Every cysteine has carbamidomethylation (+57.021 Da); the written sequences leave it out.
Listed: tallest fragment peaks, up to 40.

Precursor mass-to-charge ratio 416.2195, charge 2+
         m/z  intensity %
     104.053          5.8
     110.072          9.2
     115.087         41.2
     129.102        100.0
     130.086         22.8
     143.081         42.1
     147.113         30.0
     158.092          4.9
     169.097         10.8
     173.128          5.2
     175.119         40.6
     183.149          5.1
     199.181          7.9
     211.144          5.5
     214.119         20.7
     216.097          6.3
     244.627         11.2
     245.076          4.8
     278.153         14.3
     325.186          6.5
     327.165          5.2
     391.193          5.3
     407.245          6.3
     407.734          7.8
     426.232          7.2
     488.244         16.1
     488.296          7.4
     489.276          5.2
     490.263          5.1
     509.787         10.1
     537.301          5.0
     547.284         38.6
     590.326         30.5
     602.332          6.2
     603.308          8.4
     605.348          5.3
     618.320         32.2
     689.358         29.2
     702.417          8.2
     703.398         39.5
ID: AAAAGSLDR (confident, 99%)
Calculated mass: 830.4246 Da
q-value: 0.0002
Source protein: Inner nuclear membrane protein Man1 (LEMD3, Q9Y2U8)
Residues: 322-330
Organism: Homo sapiens
Residues whose order the peaks leave open: S6-D8
Peak labels: 115.087 = a2, 143.081 = b2, 158.092 = y1-NH3, 175.119 = y1, 214.119 = b3, 216.097 = internal AGS, 490.263 = y4, 547.284 = y5, 618.320 = y6, 689.358 = y7

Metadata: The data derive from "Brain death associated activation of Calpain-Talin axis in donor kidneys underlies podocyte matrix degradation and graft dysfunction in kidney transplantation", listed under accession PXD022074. Organism(s): Homo sapiens. Proteolysis was carried out with trypsin. For these measurements the instrument was Q Exactive HF.